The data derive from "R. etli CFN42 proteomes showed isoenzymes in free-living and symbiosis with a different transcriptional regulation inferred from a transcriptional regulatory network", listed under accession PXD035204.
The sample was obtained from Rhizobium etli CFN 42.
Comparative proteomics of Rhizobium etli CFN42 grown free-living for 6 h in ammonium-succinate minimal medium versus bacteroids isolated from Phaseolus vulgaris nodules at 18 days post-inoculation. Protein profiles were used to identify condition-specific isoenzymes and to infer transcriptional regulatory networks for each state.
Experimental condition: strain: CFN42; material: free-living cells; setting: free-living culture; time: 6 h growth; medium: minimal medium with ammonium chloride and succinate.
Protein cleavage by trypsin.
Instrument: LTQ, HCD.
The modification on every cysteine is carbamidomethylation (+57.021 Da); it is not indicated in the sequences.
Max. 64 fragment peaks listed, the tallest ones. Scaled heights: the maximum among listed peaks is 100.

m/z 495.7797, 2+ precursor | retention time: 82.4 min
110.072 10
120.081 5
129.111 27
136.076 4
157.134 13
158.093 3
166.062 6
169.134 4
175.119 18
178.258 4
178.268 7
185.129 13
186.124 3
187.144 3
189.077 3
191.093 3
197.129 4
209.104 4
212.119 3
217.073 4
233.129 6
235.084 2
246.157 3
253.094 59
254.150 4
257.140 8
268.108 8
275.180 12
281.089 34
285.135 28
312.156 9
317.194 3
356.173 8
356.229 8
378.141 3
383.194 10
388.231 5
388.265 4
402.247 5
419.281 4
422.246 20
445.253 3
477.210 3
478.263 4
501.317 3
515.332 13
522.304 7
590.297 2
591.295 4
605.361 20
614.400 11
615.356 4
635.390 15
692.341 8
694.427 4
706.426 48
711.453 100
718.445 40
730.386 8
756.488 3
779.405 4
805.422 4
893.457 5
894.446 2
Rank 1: FHAIFTVR
ID confidence: confident, 99%
Mods: none
Chemical formula: C48H71N13O10
Monoisotopic mass: 989.5447 Da
Precursor mass error: +0.2 ppm
Intensity explained: 24%
Backbone bonds with an ion: 5 of 7
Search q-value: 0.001
Species: Rhizobium etli
Neutral mass: 989.545 Da
Peaks accounted for: 110.072 = immonium H | 120.081 = immonium F | 158.093 = y1-NH3 | 175.119 = y1 | 257.140 = a2 | 285.135 = b2 | 356.173 = b3 | 422.246 = y7(2+) | 522.304 = y4 | 635.390 = y5 | 706.426 = y6